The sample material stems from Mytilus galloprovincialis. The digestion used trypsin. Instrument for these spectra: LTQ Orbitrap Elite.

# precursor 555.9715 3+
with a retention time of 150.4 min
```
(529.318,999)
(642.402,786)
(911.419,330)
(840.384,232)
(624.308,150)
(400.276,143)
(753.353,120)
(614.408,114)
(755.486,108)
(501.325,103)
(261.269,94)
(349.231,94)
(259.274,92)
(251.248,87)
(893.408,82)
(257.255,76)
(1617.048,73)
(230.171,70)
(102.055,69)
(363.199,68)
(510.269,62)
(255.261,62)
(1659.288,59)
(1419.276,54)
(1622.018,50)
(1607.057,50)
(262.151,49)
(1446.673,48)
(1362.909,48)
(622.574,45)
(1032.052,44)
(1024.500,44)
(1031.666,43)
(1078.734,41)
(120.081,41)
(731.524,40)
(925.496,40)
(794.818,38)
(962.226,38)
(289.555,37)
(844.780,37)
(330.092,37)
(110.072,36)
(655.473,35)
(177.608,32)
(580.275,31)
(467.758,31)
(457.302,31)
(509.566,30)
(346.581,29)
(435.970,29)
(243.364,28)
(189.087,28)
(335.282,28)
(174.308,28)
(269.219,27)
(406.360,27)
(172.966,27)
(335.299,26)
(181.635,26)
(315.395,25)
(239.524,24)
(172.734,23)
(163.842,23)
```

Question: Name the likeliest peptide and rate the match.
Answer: [TMT6plex]-GLELIASENFTSR
Estimated confidence: 99%
Alternative assignments: none

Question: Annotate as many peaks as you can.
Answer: 529.318 b3, 642.402 b4, 911.419 y8, 840.384 y7, 624.308 y5, 400.276 b2, 753.353 y6, 614.408 a4, 755.486 b5, 501.325 a3, 893.408 y8-H2O, 230.171 whole tag, 102.055 Imm-E, 363.199 y3, 510.269 y4, 262.151 y2, 1024.500 y9, 120.081 Imm-F, 189.087 TS internal